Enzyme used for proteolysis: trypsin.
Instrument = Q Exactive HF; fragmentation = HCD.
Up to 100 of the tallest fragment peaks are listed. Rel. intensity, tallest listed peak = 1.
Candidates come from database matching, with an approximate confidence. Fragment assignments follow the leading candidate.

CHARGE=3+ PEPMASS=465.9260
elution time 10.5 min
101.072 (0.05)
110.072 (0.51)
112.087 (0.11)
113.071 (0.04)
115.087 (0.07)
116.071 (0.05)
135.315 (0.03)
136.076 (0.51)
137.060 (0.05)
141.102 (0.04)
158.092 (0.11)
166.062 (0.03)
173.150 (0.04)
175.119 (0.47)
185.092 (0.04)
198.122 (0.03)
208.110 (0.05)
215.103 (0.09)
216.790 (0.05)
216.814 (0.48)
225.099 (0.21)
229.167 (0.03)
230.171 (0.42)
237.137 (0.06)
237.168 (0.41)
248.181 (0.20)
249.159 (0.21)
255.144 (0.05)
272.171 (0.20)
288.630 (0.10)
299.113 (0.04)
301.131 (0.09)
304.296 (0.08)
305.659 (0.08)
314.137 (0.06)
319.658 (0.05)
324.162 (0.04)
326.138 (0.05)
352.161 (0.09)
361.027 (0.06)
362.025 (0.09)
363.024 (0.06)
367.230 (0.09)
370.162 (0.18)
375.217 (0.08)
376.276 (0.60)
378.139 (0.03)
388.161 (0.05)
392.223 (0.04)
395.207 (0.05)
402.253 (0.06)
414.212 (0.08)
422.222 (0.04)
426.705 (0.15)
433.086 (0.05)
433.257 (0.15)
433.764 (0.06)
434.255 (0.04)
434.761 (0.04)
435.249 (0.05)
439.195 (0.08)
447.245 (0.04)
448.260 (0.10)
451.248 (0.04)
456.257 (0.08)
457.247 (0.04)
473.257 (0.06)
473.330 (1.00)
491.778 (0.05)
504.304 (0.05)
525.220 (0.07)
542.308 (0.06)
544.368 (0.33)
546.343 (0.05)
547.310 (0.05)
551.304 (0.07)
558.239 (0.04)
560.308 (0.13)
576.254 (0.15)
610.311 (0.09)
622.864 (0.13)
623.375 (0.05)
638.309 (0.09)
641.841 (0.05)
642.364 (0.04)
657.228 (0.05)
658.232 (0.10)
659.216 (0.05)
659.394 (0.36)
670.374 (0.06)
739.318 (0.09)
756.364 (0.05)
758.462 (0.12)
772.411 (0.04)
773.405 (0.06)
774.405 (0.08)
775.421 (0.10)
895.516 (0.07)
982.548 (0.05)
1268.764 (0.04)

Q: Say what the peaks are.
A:
* 376.276 = y1+ +K(tmt)
* 473.330 = y2+ +P
* 237.168 = y2++
* 544.368 = y3+ +A
* 659.394 = y4+ +D
* 758.462 = y5+ +V
* 895.516 = y6+ +H
* 448.260 = y6++
* 982.548 = y7+ +S
* 491.778 = y7++
* 560.308 = y8++ +H
* 641.841 = y9++ +Y
* 414.212 = b3+ +IYH
* 638.309 = b5+ +SH
* 319.658 = b5++
* 426.705 = b7++ +VD
* 642.364 = y4-NH3+
* 551.304 = y8-H2O++
* 249.159 = a2+
* 610.311 = a5+
* 215.103 = int(VD)
* 225.099 = int(HS)
* 301.131 = int(YH)
* 352.161 = int(HVD)
* 388.161 = int(YHS)
* 439.195 = int(SHVD)
* 525.220 = int(YHSH)
* 110.072 = imm. H
* 136.076 = imm. Y
* 230.171 = whole tag

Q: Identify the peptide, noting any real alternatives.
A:
- IYHSHVDAPK(tmt): very high

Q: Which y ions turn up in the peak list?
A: y1, y2, y3, y4, y5, y6, y7, y8 and y9.

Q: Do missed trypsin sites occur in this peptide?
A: Zero.

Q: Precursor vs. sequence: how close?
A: +3.7 ppm, based on a calculated m/z of 465.9243.

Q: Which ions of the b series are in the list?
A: b3, b5 and b7.